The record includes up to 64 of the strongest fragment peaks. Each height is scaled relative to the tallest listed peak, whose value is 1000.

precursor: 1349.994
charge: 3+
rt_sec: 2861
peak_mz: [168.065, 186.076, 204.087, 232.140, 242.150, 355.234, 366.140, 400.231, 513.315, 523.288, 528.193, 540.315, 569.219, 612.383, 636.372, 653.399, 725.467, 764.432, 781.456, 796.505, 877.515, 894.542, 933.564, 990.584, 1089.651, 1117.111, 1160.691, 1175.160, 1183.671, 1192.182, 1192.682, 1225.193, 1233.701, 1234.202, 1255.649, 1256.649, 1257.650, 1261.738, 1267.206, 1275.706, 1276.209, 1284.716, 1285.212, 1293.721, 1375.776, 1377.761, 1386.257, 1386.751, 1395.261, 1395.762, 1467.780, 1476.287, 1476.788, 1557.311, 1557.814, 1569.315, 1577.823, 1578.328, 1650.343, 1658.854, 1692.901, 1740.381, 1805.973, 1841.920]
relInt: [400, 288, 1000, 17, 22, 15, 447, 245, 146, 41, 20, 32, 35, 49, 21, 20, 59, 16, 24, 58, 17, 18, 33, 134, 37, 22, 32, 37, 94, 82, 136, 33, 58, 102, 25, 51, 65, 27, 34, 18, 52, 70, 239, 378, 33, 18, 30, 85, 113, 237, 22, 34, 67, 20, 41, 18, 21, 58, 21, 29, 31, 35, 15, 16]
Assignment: QLINALQIN[Glycan:HexNAc5Hex4]NTAVGHALVLPAGR selected as M+1 - 0.90
Modifications: an N-glycan of composition HexNAc5Hex4 on N9; Bond coverage: 18 of 22; Protein: Collagen alpha-3(VI) chain (COL6A3, P12111); Position in protein: 2550-2572; Taxon: Homo sapiens; Order not shown by the fragments: Q1-L2, N4-A5, P20-A21, G22-R23
Assignments: {"232.140": "y2", "400.231": "y4", "513.315": "y5", "612.383": "y6", "725.467": "y7", "796.505": "y8", "933.564": "y9", "990.584": "y10", "1089.651": "y11", "1160.691": "y12", "1261.738": "y13", "1375.776": "y14", "242.150": "b2", "355.234": "b3", "540.315": "b5", "653.399": "b6", "781.456": "b7", "894.542": "b8", "523.288": "b5-NH3", "636.372": "b6-NH3", "764.432": "b7-NH3", "877.515": "b8-NH3", "168.065": "HexNAc-2H2O oxonium", "186.076": "HexNAc-H2O oxonium", "204.087": "HexNAc oxonium", "366.140": "HexHexNAc oxonium", "528.193": "Hex2HexNAc oxonium", "1192.182": "Y0^2", "1293.721": "Y1^2", "1395.261": "Y2^2", "1476.287": "Y3^2", "1557.311": "Y4^2", "1192.682": "Y0^2 M+1", "1395.762": "Y2^2 M+1", "1476.788": "Y3^2 M+1", "1557.814": "Y4^2 M+1"}

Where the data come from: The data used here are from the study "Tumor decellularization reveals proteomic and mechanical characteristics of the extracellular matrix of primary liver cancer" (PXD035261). The sample was taken from Homo sapiens. The study characterizes the extracellular matrix of primary liver cancers (hepatocellular carcinoma and cholangiocarcinoma) by decellularizing tumor and adjacent liver tissue and profiling the matrix proteome, alongside mechanical testing. Tumor and adjacent non-tumor matrix scaffolds from patients were analyzed by label-free proteomics, some with repeat injections. Enzymatic digestion was performed using trypsin. Instrument: Orbitrap Fusion Lumos, HCD.